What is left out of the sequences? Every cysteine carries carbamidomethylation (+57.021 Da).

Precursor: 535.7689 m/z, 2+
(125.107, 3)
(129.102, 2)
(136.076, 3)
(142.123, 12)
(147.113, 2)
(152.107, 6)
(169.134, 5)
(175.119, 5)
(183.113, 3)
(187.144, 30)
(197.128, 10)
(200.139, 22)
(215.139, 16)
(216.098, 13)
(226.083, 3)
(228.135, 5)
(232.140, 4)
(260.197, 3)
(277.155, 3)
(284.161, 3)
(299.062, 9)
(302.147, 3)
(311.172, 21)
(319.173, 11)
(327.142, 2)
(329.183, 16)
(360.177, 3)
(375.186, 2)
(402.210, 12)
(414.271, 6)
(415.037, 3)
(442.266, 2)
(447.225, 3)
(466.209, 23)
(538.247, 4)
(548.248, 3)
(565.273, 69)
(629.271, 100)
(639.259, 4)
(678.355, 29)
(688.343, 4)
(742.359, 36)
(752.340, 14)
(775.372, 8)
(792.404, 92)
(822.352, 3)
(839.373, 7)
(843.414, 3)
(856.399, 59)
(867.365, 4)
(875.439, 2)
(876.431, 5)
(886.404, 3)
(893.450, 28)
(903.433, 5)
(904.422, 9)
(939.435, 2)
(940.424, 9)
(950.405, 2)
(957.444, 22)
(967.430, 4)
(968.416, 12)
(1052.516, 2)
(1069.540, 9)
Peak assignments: 175.119 -> y1, 232.140 -> y2, 319.173 -> y3, 466.209 -> y4, 629.271 -> y5, 742.359 -> y6, 856.399 -> y7, 957.444 -> y8, 215.139 -> b2, 329.183 -> b3, 442.266 -> b4, 302.147 -> y3-NH3, 402.210 -> y4-CH4SO, 565.273 -> y5-CH4SO, 678.355 -> y6-CH4SO, 792.404 -> y7-CH4SO, 839.373 -> y7-NH3, 893.450 -> y8-CH4SO, 939.435 -> y8-H2O, 940.424 -> y8-NH3, 197.128 -> b2-H2O, 311.172 -> b3-H2O, 187.144 -> a2, 414.271 -> a4, 200.139 -> internal NI-CO, 216.098 -> internal TN, 228.135 -> internal NI, 277.155 -> internal IY, 136.076 -> imm. Y
Likeliest peptide: LTNIYM(ox)SGR
How sure: 0.99
PTMs: oxidation on M6
Formula: C45H75N13O15S
Error: +0.6 ppm
Explained intensity: 80%
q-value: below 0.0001
Protein: DUF4773 domain-containing protein (g.30319, A0A1B6H059)
Position in protein: 156-164
Observed mass: 1069.523 Da

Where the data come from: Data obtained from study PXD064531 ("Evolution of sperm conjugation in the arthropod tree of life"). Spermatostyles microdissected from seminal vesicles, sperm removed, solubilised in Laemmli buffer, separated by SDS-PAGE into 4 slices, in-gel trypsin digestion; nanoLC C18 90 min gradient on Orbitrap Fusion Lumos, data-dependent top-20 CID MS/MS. Digestion was done with trypsin. Instrument: Orbitrap Fusion Lumos.